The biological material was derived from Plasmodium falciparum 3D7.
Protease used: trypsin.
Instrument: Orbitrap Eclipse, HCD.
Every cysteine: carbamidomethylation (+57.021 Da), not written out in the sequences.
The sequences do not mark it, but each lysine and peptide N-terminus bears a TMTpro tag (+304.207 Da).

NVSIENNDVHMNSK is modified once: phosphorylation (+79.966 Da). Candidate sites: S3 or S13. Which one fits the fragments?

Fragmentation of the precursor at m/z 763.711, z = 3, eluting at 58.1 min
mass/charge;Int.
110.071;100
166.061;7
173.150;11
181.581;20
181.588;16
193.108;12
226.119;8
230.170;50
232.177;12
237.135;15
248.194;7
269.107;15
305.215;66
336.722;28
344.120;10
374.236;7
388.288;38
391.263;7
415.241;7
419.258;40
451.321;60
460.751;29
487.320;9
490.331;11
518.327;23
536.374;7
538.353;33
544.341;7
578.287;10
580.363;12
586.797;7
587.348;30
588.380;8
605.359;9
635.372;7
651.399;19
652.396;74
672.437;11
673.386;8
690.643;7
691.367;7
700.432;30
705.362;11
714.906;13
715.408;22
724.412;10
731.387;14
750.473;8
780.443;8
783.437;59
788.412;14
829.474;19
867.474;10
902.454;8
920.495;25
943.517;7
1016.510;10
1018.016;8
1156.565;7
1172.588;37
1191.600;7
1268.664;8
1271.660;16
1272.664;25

The residue carrying it is S3: NVS[+79.9663]IENNDVHMNSK. On the basis of y2 at 538.353, y3 at 652.396 and y4 at 783.437, the site that fits is S3, not S13.

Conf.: very strong, 99%
Assignments: {"451.321": "y1", "538.353": "y2", "652.396": "y3", "783.437": "y4", "920.495": "y5", "460.751": "y5 2+", "419.258": "b1", "518.327": "b2", "635.372": "y3-NH3", "587.348": "b3-H3PO4", "700.432": "b4-H3PO4", "829.474": "b5-H3PO4", "943.517": "b6-H3PO4", "1172.588": "b8-H3PO4", "1271.660": "b9-H3PO4", "391.263": "a1", "490.331": "a2", "237.135": "int VH", "269.107": "int HM", "344.120": "int NND", "110.071": "H immonium", "305.215": "tag ion", "1272.664": "b9-H3PO4 13C"}